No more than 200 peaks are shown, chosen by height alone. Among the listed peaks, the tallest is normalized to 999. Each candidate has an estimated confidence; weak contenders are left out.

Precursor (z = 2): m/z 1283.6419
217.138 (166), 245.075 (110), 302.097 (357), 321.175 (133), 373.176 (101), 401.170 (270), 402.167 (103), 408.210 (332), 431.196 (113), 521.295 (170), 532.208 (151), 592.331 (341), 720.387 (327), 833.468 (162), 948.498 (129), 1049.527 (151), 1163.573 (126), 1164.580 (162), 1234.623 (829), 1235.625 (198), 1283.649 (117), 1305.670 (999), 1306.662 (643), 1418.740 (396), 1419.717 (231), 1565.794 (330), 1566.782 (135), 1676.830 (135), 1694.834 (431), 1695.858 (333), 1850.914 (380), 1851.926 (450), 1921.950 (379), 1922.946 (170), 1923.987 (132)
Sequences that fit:
1. MIDEGVAGVEFIAANTDIQALSSSK: 0.99
Modified residues: none | Calculated mass: 2565.2632 Da | Explained intensity: 83% | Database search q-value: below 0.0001 | Protein: Cell division protein FtsZ (ftsZ, A0AAX1K0U4) | Position in protein: 31-55 | Species: Streptococcus mutans
Annotated peaks: a2 (217.138), int. DE (245.075), int. DEG (302.097), y3 (321.175), y4 (408.210), y5 (521.295), y6 (592.331), y7 (720.387), y8 (833.468), y9 (948.498), y10 (1049.527), y11 (1163.573), y11+i (1164.580), y12 (1234.623), y12+i (1235.625), y13 (1305.670), y13+i (1306.662), y14 (1418.740), y15 (1565.794), y16-H2O (1676.830), y16 (1694.834), y18 (1850.914), y18+i (1851.926), y19 (1921.950), y19+i (1922.946)

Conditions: organism=Streptococcus mutans serotype C. Experimental condition: material: cytoplasmic membrane; medium: Terleckyj defined medium; genotype: srtA deletion. Protein cleavage by trypsin. The data come from Q Exactive HF.